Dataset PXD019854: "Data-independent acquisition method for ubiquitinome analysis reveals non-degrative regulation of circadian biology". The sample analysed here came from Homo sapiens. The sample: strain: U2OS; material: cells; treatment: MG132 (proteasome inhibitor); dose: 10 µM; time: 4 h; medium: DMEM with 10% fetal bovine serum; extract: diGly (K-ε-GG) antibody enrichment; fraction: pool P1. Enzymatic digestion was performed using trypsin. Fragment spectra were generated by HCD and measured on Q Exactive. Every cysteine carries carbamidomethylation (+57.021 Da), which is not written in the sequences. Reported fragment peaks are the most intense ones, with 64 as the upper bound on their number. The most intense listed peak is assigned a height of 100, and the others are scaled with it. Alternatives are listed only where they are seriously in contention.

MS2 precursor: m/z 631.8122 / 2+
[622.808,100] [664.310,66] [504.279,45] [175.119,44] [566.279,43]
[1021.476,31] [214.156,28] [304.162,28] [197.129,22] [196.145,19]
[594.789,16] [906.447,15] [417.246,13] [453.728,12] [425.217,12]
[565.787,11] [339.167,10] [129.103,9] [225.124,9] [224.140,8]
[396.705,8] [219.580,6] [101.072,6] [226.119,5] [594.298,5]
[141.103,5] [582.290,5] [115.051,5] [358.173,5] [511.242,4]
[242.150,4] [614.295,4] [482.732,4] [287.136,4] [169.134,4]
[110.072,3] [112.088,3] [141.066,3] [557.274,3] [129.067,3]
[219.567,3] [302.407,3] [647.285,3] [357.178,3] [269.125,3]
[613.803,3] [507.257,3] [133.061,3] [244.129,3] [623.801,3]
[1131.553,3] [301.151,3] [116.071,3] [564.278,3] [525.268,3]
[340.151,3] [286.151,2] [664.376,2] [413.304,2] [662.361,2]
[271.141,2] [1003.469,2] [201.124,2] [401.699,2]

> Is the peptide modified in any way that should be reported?
Yes. Present: a diglycine remnant of ubiquitin on K4.

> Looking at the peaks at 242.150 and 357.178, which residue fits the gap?
Observed 115.028, residue mass 115.027, matched to aspartate (D).

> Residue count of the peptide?
9 residues long.

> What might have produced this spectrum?
QLDK[GG]CSIER, very high

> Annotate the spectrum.
175.119: y1, 304.162: y2, 417.246: y3, 504.279: y4, 664.310: y5, 906.447: y6, 453.728: y6(2+), 1021.476: y7, 511.242: y7(2+), 242.150: b2, 357.178: b3, 286.151: y2-H2O, 287.136: y2-NH3, 244.129: y4-NH3(2+), 647.285: y5-NH3, 1003.469: y7-H2O, 224.140: b2-H2O, 225.124: b2-NH3, 339.167: b3-H2O, 340.151: b3-NH3, 582.290: b4-NH3, 101.072: a1, 214.156: a2, 622.808: parent-H2O(2+), 201.124: int(SI), 358.173: int(DK[GG]), 112.088: imm. R-NH3

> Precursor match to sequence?
The calculated m/z is 631.8115, so the error is +1.1 ppm.

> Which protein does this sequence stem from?
MORC family CW-type zinc finger protein 3 (MORC3, Q14149), residues 822 to 830.